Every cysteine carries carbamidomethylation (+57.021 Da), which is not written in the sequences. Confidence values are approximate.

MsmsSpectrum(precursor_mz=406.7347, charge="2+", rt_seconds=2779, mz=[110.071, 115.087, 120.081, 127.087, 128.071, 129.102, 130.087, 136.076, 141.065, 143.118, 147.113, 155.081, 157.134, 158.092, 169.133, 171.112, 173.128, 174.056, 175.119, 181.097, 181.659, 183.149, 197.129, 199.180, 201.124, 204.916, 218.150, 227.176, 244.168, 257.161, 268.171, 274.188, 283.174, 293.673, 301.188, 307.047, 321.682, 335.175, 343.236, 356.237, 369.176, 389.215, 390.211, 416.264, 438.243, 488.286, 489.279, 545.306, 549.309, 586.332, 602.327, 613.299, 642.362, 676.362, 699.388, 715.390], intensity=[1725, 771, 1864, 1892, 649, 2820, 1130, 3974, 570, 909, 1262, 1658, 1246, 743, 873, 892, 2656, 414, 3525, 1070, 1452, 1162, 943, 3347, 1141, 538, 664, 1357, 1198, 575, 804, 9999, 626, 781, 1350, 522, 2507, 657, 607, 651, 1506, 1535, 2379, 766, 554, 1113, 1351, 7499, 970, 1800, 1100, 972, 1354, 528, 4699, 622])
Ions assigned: y1 +R at 175.119, y2 +V at 274.188, y3 +D at 389.215, y4 +V at 488.286, y5 +G at 545.306, y6 +P at 642.362, y6^2 at 321.682, y7 +G at 699.388, b2 +LG at 171.112, y1-NH3 at 158.092, y2-NH3 at 257.161, a2 at 143.118, internal PGVD at 369.176
Putative IDs:
  LGPGVDVR 0.99
Calculated mass: 811.4552 Da; Matched intensity: 41%; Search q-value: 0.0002; From protein: Uncharacterized protein (Rv2809, I6YEF3); Location: 88-95; Order taken from the database: none

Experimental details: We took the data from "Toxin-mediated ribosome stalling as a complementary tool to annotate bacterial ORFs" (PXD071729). The sample was sourced from Mycobacterium tuberculosis H37Rv. The digest was prepared with trypsin. The experiment used Orbitrap Eclipse as its mass spectrometer.